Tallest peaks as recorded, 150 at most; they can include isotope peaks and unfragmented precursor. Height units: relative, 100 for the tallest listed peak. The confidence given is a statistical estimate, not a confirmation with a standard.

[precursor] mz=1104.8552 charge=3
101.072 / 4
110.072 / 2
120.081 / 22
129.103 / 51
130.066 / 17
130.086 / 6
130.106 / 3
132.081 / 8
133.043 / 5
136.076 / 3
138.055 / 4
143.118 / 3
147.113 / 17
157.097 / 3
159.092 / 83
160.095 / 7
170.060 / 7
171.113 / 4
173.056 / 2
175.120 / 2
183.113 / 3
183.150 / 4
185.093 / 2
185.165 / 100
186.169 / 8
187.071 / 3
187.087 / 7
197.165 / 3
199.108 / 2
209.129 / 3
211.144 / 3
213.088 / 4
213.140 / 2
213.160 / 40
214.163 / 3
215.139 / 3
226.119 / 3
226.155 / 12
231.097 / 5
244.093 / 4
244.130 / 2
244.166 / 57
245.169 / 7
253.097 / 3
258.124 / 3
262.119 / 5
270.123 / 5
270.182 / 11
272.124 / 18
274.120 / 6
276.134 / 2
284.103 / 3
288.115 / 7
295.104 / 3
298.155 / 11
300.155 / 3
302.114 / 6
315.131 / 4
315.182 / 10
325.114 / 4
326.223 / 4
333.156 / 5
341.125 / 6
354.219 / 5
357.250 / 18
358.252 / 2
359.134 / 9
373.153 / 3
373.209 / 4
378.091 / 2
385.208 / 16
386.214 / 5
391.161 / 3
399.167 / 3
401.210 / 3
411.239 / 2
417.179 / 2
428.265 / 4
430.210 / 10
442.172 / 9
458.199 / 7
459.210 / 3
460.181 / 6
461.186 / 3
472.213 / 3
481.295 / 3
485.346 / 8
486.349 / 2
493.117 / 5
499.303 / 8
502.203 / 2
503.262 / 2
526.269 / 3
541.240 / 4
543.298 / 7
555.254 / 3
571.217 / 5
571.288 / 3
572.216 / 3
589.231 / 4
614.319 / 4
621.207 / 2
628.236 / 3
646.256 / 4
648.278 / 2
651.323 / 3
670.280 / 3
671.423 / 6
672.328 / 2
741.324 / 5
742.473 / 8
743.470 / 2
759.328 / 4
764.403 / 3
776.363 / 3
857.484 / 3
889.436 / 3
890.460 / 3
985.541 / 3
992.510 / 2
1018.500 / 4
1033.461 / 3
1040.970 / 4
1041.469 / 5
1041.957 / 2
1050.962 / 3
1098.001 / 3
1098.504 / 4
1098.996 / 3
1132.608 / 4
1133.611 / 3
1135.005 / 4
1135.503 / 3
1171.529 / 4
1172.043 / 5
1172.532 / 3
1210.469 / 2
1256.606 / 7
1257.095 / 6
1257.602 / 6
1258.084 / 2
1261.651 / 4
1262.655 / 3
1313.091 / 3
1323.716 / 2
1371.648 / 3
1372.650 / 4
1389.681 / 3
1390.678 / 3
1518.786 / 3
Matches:
#1 IVGDWTEGLFNAC(+57.02)GC(+57.02)DKQEFQDAWKLPK 99%
Mods: carbamidomethylation on C13 and carbamidomethylation on C15 | Molecular formula: C148H218N38O45S2 | Theoretical neutral mass: 3311.5380 Da | Intensity explained: 70% | Bonds covered: 19 of 27 | Observed mass: 3311.544 Da
Assigned peaks:
mz,ion
147.113,y1
244.166,y2
357.250,y3
485.346,y4
671.423,y5
742.473,y6
857.484,y7
985.541,y8
1132.608,y9
1261.651,y10
1040.970,y17²⁺
1098.001,y18²⁺
1171.529,y19²⁺
1256.606,y21²⁺
1371.648,y23²⁺
213.160,b2
270.182,b3
385.208,b4
571.288,b5
672.328,b6
129.103,y1-H2O
130.086,y1-NH3
226.155,y2-H2O
185.165,a2
143.118,int GL-CO
157.097,int VG
171.113,int GL
173.056,int GD
183.150,int LP-CO
187.071,int EG
211.144,int LP
213.088,int TE-H2O
231.097,int TE
244.093,int QD
244.130,int DK
258.124,int AW
262.119,int FN
272.124,int VGD
274.120,int DW-CO
276.134,int FQ
300.155,int EGL
302.114,int DW
315.131,int QDA
315.182,int WK
333.156,int FNA
359.134,int GDW
373.153,int DAW
378.091,int C(+57.02)GC(+57.02)
391.161,int FQD
399.167,int WTE-H2O
417.179,int WTE
428.265,int WKL
460.181,int GDWT
493.117,int C(+57.02)GC(+57.02)D
499.303,int AWKL
101.072,Imm-Q
120.081,Imm-F
133.043,Imm-C(cam)
159.092,Imm-W
130.106,y1-H2O 13C
160.095,Imm-W 13C
186.169,a2 13C
214.163,b2 13C
245.169,y2 13C
358.252,y3 13C
386.214,b4 13C
461.186,int GDWT 13C
486.349,y4 13C
743.470,y6 13C
1041.469,y17²⁺ 13C
1098.504,y18²⁺ 13C
1098.996,y18²⁺ 13C2
1133.611,y9 13C
1262.655,y10 13C

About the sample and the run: The biological material was derived from Homo sapiens. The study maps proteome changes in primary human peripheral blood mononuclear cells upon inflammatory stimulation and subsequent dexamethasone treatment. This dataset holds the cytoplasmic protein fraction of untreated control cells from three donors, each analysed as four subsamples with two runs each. Sample conditions: material: peripheral blood mononuclear cells; treatment: untreated control; extract: cytoplasmic proteins; method: LC-MS/MS, Q Exactive. Digestion was done with trypsin. Ions fragmented via HCD.